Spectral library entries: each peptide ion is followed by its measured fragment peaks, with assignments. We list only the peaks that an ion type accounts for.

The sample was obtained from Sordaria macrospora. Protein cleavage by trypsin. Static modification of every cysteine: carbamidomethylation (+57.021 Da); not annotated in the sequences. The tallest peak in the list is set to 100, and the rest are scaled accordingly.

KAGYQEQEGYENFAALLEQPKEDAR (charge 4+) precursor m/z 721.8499
219.112[4] <int. FA>
221.092[7] <int. GY>
226.082[4] <int. EN-H2O>
234.124[10] <int. NF-CO>
240.097[11] <int. QE-H2O>
244.092[7] <int. EN>
246.156[100] <y2>
256.166[6] <int. AAL>
258.109[9] <int. QE>
262.118[8] <int. NF>
290.150[6] <int. FAA>
293.112[6] <int. YE>
333.155[8] <int. NFA>
361.182[6] <y3>
373.149[3] <int. ENF-H2O>
391.162[4] <int. ENF>
404.192[6] <int. NFAA>
420.224[6] <b4>
470.223[6] <int. PKED>
490.225[4] <y4>
548.281[10] <b5>
677.327[19] <b6>
715.373[83] <y6>
788.352[3] <b7-NH3>
805.386[18] <b7>
825.433[9] <y7-H2O>
826.400[11] <y7-NH3>
843.436[33] <y7>
934.417[13] <b8>
954.471[4] <y8-H2O>
955.457[3] <y8-NH3>
972.473[61] <y8>
974.438[13] <b9-NH3>
991.452[48] <b9>
1085.559[74] <y9>
1154.510[16] <b10>
1198.636[46] <y10>
1269.682[57] <y11>
1283.540[20] <b11>
1340.715[83] <y12>
1397.571[4] <b12>
1487.775[28] <y13>
1544.664[12] <b13>
1601.820[21] <y14>
1713.844[9] <y15-NH3>
1730.852[13] <y15>
Probability: 99%

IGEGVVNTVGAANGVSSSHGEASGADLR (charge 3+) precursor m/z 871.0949
187.072[11] <int. GE>
216.098[4] <int. NT>
244.092[17] <int. GEG>
286.141[9] <int. EGV>
288.202[100] <y2>
297.156[11] <int. VNT-H2O>
300.156[4] <b3>
315.165[28] <int. VNT>
343.160[31] <int. GEGV>
357.175[15] <b4>
414.233[6] <int. VVNT>
428.250[36] <a5>
438.233[5] <b5-H2O>
456.246[19] <b5>
527.316[13] <a6>
531.285[8] <y5>
537.305[5] <b6-H2O>
555.313[12] <b6>
618.319[12] <y6>
637.291[8] <y13 2+>
652.328[5] <b7-NH3>
669.356[7] <b7>
689.354[19] <y7>
715.335[8] <y15 2+>
772.354[10] <y16 2+>
807.878[18] <y17 2+>
818.405[5] <y8>
843.408[14] <y18 2+>
851.455[4] <b9-H2O>
875.419[41] <y9>
921.441[33] <y20 2+>
963.437[5] <y21-NH3 2+>
1012.486[21] <y10>
1028.978[43] <y22 2+>
1099.518[15] <y11>
1186.539[19] <y12>
1273.570[58] <y13>
1372.646[4] <y14>
1429.667[16] <y15>
1543.690[15] <y16>
1614.722[10] <y17>
1742.815[22] <y19>
2038.932[44] <y22-H2O>
2137.996[29] <b24>
Probability: 99%